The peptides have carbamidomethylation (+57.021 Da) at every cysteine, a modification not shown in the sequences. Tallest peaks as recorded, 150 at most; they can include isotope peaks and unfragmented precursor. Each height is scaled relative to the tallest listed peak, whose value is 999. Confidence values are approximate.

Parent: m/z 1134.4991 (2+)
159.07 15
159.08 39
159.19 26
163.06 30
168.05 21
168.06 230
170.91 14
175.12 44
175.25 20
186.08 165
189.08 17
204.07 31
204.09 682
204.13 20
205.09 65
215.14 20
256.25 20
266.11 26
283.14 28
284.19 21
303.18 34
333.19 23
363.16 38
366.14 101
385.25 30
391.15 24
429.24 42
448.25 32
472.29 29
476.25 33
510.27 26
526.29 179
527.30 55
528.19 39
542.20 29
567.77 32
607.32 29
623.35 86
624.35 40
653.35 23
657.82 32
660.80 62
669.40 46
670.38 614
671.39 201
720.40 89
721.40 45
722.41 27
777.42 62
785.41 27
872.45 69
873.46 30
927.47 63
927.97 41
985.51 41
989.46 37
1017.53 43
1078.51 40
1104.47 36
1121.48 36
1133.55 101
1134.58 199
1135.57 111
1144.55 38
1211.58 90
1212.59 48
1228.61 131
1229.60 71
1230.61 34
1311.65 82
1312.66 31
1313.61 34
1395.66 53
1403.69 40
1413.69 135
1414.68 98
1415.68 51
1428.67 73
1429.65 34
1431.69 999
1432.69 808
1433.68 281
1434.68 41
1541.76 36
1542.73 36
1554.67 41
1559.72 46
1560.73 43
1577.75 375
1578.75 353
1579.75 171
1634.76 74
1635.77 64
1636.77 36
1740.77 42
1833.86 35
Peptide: EN[+1038.3751]ISDPTSPLR at M+1 - very likely, 90%
Modified residues: an N-glycan of composition HexNAc2Hex3Fuc1 on N2
Molecular formula: C91H151N17O49
Monoisotopic mass: 2265.9847 Da
Matched intensity: 64%
Cleavages seen: 7 of 10
Protein match: Immunoglobulin J chain (JCHAIN, P01591)
Protein positions: 70-80
Species: Homo sapiens
Neutral mass: 2266.984 Da (M+1 peak)
Order taken from the database: E1-N2, P6-T7, P9-L10
Matched peaks: 175.12 = y1 +R, 385.25 = y3 +PL, 472.29 = y4 +S, 670.38 = y6 +PT, 785.41 = y7 +D, 872.45 = y8 +S, 985.51 = y9 +I, 653.35 = y6-NH3, 542.20 = b5-NH3, 168.06 = HexNAc-2H2O, 186.08 = HexNAc-H2O, 204.09 = HexNAc, 366.14 = HexHexNAc, 528.19 = Hex2HexNAc, 1228.61 = Y0, 1431.69 = Y1, 1577.75 = Y1+Fuc, 1634.76 = Y2, 189.08 = internal-TS, 205.09 = HexNAc M+1, 671.39 = y6 M+1, 1432.69 = Y1 M+1, 1433.68 = Y1 M+2, 1434.68 = Y1 M+3, 1578.75 = Y1+Fuc M+1, 1579.75 = Y1+Fuc M+2, 1635.77 = Y2 M+1, 1636.77 = Y2 M+2

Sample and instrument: The sample comes from Homo sapiens. Experimental condition: material: saliva. Proteins were cut into peptides with trypsin. The spectra come from Q Exactive, and fragmentation was by HCD.